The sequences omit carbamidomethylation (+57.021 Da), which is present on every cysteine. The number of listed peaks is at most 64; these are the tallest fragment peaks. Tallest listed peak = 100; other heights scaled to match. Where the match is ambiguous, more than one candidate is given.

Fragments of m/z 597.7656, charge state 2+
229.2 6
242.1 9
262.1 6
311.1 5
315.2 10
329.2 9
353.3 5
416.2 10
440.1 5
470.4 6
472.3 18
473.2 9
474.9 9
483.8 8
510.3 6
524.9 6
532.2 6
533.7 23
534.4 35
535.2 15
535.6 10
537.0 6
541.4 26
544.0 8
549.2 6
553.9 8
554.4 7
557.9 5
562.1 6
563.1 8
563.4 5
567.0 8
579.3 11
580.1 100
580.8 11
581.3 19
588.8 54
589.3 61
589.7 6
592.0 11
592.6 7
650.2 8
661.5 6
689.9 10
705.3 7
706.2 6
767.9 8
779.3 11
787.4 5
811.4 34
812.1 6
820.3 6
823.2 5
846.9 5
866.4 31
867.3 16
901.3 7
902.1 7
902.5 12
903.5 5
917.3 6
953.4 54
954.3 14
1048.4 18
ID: AGLSSEDCIDK (confident)
PTMs: only the fixed ones | Elemental formula: C47H79N13O21S | Calculated monoisotopic mass: 1193.5234 Da | Backbone bonds with an ion: 9 of 10 | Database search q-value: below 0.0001 | Source protein: Phospholipase/carboxylesterase/thioesterase domain-containing protein (AB1Y20_017466, A0AB34JNE7) | Position in protein: 20-30 | Species: Prymnesium parvum | Neutral mass: 1193.517 Da | Residues the ladder does not order: A1-G2
Fragment assignments:
m/z 242.1: b3
m/z 262.1: y2
m/z 311.1: b4-H2O
m/z 329.2: b4
m/z 416.2: b5
m/z 533.7: y9^2
m/z 535.2: y4
m/z 588.8: precursor-H2O^2
m/z 650.2: y5
m/z 779.3: y6
m/z 820.3: b8
m/z 866.4: y7
m/z 867.3: y7 M+1
m/z 953.4: y8
m/z 954.3: y8 M+1
m/z 1048.4: b10

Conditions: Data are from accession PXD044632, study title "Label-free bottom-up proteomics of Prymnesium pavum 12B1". The sample material stems from Prymnesium parvum. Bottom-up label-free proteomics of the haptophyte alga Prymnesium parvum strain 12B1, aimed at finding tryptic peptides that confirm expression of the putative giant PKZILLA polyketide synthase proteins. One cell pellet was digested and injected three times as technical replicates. Experimental condition: strain: 12B1; material: lyophilized cell pellet; extract: tryptic peptides (urea/SDS lysate). Proteins were proteolysed with trypsin. Mass spectrometer: Orbitrap Fusion. Fragmentation method: CID. Expect fragment mass errors of up to 0.5 m/z.